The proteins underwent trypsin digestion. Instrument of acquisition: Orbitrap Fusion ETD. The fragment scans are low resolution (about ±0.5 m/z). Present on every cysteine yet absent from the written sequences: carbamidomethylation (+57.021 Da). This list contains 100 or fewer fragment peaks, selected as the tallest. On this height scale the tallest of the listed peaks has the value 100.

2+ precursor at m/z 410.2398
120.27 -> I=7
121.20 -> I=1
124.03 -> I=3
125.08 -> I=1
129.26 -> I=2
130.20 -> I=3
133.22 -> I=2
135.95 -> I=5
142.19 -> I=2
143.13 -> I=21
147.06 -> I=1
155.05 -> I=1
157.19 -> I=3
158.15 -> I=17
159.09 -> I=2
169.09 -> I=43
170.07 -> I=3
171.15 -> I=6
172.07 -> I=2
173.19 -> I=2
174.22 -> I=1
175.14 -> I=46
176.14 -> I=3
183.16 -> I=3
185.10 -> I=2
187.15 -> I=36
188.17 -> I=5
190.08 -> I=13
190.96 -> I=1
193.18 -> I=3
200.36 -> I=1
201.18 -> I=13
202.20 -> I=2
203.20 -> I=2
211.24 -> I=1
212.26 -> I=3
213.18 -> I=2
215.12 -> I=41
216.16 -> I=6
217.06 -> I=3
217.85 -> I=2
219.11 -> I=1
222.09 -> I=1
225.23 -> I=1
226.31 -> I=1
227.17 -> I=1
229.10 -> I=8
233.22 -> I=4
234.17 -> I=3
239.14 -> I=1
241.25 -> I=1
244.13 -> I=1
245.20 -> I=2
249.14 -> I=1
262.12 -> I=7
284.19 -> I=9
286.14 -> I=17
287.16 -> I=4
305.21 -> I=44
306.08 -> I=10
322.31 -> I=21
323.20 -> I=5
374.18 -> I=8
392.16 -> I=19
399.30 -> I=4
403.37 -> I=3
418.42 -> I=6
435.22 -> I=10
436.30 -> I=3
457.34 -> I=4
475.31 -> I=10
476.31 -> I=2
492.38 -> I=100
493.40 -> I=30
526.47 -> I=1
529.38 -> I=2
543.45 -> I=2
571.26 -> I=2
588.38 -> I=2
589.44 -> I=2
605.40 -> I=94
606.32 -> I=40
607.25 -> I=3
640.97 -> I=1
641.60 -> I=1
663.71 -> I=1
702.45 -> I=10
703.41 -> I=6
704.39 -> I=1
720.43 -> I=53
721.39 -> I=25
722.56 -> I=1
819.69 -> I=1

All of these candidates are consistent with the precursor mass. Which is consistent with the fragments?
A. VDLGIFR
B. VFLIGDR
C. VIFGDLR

Option A: VDLGIFR.

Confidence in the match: 99%
Labelled peaks: 157.19 -> y1-H2O; 158.15 -> y1-NH3; 175.14 -> y1; 187.15 -> a2; 215.12 -> b2; 305.21 -> y2-NH3; 322.31 -> y2; 435.22 -> y3; 436.30 -> y3 isotope; 475.31 -> y4-NH3; 476.31 -> y4-NH3 isotope; 492.38 -> y4; 493.40 -> y4 isotope; 588.38 -> y5-NH3; 605.40 -> y5; 606.32 -> y5 isotope; 702.45 -> y6-H2O; 720.43 -> y6; 721.39 -> y6 isotope